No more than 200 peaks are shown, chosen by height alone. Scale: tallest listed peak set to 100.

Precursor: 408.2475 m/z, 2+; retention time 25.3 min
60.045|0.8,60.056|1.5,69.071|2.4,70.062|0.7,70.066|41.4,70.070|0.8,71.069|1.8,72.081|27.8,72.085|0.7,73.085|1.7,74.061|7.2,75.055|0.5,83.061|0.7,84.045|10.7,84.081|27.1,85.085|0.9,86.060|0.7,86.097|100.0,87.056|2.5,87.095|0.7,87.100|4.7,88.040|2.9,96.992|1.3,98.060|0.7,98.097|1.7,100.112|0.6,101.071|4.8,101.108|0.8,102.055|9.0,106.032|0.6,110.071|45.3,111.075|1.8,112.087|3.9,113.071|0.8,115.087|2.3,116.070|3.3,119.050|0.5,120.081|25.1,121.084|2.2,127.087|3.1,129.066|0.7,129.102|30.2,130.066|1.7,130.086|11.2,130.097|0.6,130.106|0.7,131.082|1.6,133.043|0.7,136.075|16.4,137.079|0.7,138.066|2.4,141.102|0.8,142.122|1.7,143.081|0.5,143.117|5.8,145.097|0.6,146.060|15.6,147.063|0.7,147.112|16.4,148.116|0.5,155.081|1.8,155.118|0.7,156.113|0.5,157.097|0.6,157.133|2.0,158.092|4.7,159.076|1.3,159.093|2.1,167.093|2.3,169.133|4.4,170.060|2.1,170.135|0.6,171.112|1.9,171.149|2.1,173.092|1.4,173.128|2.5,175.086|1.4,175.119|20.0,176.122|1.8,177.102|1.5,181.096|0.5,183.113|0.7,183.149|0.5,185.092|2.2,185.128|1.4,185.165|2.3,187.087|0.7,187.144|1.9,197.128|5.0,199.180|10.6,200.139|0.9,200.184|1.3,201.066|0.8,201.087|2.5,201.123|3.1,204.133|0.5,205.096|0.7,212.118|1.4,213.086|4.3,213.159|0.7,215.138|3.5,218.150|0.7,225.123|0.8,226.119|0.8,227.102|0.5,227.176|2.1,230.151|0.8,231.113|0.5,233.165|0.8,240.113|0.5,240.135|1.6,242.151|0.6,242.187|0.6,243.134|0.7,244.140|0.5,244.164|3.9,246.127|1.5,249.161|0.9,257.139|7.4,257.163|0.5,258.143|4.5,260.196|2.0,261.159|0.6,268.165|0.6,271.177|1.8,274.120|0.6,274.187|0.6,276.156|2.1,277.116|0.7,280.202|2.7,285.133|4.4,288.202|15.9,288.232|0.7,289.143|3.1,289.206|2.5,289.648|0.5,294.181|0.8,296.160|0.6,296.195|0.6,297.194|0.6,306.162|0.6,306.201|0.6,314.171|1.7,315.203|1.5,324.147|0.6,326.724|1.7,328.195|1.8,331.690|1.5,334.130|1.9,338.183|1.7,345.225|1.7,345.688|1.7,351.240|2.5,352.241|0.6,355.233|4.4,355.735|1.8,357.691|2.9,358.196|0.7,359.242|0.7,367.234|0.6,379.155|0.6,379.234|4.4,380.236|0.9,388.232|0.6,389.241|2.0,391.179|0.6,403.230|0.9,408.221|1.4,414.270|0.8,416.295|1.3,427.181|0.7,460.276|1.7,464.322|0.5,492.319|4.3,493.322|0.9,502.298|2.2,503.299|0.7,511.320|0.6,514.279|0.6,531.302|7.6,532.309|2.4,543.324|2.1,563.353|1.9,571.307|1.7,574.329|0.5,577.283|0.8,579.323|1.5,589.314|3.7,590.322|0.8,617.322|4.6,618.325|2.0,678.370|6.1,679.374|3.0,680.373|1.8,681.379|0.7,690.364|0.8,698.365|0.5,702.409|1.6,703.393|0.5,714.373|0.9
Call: LIEALEK
Match confidence: good, 85%
Runners-up: LLEALEK, speculative, 15%
The sequence fits with Ile and with Leu.
Formula: C37H66N8O12
Error: +0.5 ppm
Intensity explained: 34%
Cleavages seen: 6 of 6
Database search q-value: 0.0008
Order taken from the database: none
Peak labels for the first candidate: imm. E-H2O (84.045), imm. K-NH3 (84.081), imm. K-NH3 iso1 (85.085), imm. L/I (86.097), imm. L/I iso1 (87.100), imm. K (101.108), imm. E (102.055), y(1)-H2O (129.102), y(1)-NH3 (130.086), y(1) (147.112), y(1) iso1 (148.116), a(2) (199.180), a(2) iso1 (200.184), b(2) (227.176), y(2)-H2O (258.143), y(2) (276.156), internal IEA-H2O (296.160), internal IEA (314.171), y(3) (389.241), y(4) (460.276), y(5)-H2O (571.307), y(5) (589.314), y(5) iso1 (590.322), y(6) (702.409)

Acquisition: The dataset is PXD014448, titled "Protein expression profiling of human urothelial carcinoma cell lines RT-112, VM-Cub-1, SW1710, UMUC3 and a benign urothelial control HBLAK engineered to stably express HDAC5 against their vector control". Origin (species): Homo sapiens. The sample: strain: VM-CUB-1; material: cultured cells; genotype: empty vector control; health: urothelial carcinoma; medium: DMEM GlutaMAX with 10% fetal calf serum. Proteins were digested with trypsin. The instrument in this experiment was Q Exactive; ions were fragmented by HCD.